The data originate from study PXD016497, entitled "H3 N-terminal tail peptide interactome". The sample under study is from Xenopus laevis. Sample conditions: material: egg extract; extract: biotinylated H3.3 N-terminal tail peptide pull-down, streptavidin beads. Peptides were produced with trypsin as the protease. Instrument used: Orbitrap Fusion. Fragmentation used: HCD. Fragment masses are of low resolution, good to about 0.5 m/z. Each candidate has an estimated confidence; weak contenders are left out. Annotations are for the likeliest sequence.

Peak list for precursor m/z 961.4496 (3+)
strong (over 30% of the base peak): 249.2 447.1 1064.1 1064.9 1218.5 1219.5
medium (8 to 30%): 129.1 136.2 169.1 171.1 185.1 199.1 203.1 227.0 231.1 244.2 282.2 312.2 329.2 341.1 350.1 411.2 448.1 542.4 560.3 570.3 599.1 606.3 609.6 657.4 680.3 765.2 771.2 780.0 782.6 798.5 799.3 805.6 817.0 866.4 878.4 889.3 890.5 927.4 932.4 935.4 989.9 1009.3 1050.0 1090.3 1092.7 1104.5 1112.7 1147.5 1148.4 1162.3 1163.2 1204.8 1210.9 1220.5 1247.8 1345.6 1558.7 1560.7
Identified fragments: 199.1: b2-17; 231.1: y2-18; 249.2: y2; 350.1: y3; 411.2: b4-18; 447.1: y4; 448.1: y4 isotope; 560.3: y5; 780.0: b15^2; 866.4: y8-18; 878.4: b17^2; 935.4: b18^2; 1064.1: b20^2; 1112.7: b21^2; 1147.5: b10; 1148.4: b10 isotope; 1162.3: b22^2; 1218.5: b11 or b23^2; 1558.7: b15
Candidate peptides:
1. KSRGDVEMEDAPAGDPVDEQPVLPTTE (probable)
Mods: none
Elemental formula: C120H192N32O48S
Calculated monoisotopic mass: 2881.3287 Da
Precursor error: -0.6 ppm
Bond coverage: 10 of 26
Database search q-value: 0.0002
From protein: Uncharacterized protein (lbhd1.S, A0A974HKP8)
Location: 114-140
Protein's organism: Xenopus laevis
Observed mass: 2881.327 Da
Order not shown by the fragments: K1-D10, A11-D15, P16-V17, E19-Q20, T26-E27